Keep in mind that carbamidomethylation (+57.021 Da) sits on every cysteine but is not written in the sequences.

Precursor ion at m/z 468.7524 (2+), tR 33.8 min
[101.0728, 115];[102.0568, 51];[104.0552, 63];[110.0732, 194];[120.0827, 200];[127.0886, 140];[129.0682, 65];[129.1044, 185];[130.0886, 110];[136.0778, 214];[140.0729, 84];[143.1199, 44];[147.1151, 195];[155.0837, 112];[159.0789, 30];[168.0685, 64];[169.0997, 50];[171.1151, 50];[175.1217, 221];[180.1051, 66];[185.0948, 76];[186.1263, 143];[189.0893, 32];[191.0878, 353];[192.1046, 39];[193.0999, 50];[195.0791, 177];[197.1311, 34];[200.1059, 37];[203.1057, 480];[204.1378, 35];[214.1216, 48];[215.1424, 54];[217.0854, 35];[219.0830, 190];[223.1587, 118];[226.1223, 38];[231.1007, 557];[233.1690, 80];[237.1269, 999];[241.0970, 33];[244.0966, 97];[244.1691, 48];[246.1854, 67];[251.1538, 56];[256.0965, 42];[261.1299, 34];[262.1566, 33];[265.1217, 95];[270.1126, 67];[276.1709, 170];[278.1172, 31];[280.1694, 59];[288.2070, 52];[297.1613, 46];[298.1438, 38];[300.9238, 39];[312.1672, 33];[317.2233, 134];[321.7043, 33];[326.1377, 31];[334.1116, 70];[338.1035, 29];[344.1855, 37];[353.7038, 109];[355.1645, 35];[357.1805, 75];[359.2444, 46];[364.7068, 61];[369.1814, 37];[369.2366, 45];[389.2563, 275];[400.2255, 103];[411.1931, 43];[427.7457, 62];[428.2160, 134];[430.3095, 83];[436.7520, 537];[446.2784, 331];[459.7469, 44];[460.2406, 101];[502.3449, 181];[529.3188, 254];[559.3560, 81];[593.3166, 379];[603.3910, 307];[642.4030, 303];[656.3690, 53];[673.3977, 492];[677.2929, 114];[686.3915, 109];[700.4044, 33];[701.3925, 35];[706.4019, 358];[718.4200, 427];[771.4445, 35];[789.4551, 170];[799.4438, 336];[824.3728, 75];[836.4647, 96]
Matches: {"TEIM[+15.9949]SALR": "fairly confident"}
Modifications: oxidation on M4 | Calculated mass: 935.4746 Da | Bond coverage: 6 of 7 | Protein: 2,3,4,5-tetrahydropyridine-2,6-dicarboxylate N-acetyltransferase (dapD, A0A1D2KYQ9) | Protein's organism: Brochothrix thermosphacta
Ions assigned: b2 at 231.1007; p-CH4SO 2+ at 436.7520; a2 at 203.1057; y5 at 593.3166; y6 at 706.4019; y4 at 446.2784; y6-CH4SO at 642.4030; y5-CH4SO at 529.3188; y1 at 175.1217; y6 2+ at 353.7038; p-NH3 2+ at 460.2406; immonium M at 104.0552; y2 at 288.2070; immonium E at 102.0568; y5 2+ at 297.1613; y3 at 359.2444; p-H2O 2+ at 459.7469; b3 at 344.1855; y7-CH4SO at 771.4445; y6-CH4SO 2+ at 321.7043
Likely co-fragmented peptide: TYNEIAVK (2+), giving y1 at 147.1151; y2 at 246.1854; b2 at 265.1217; y3 at 317.2233; y4 at 430.3095; y5 at 559.3560; y6 at 673.3977; y7 at 836.4647

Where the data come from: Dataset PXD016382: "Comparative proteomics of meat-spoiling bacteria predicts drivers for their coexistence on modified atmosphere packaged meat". Recorded for this sample: material: bacterial cells; medium: meat simulation medium; time: exponential growth phase. enzyme=trypsin. The mass spectrometer used was Q Exactive HF-X, with HCD as the fragmentation method.